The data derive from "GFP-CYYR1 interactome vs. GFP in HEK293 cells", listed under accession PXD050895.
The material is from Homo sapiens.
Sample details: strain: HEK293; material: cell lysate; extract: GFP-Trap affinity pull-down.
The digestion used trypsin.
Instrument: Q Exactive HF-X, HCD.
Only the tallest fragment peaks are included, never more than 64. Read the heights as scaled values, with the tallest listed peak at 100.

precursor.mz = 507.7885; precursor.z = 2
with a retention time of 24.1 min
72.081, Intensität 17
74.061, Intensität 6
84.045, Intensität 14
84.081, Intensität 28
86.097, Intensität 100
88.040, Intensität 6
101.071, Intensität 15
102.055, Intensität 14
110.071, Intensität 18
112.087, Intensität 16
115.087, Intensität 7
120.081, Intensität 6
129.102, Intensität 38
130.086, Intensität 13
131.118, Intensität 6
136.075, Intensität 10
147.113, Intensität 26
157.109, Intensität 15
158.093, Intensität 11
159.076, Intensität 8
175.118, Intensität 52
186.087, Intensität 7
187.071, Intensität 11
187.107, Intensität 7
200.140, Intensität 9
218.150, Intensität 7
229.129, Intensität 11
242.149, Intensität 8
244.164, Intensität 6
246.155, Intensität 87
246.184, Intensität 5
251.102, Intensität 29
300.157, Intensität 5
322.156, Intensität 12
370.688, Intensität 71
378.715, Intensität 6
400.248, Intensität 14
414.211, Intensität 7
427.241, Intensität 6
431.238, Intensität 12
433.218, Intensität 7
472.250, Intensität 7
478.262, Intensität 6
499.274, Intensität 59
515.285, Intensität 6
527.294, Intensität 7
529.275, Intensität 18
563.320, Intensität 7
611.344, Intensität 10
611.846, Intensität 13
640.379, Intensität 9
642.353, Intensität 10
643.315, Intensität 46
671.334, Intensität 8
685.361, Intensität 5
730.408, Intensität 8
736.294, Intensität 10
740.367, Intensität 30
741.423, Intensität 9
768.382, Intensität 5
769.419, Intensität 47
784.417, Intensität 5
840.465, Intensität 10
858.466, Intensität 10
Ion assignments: {"y1": 175.12, "y2": 246.16, "y6": 730.41, "y7": 858.47, "b3": 414.21, "b4": 527.29, "b5": 640.38, "b6": 769.42, "b7": 840.47, "y1-H2O": 157.11, "y1-NH3": 158.09, "y2-NH3": 229.13, "a6": 741.42, "precursor-NH3²⁺": 499.27, "E-H2O immonium": 84.05, "L/I immonium": 86.10, "Q immonium": 101.07, "E immonium": 102.06, "R-NH3 immonium": 112.09}
Proposed sequence: RQELLEAR
Probability correct: 0.99
Modified residues: none | Molecular formula: C42H75N15O14 | Calculated monoisotopic mass: 1013.5618 Da | Matched intensity: 46% | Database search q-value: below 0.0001 | Measured neutral mass: 1013.562 Da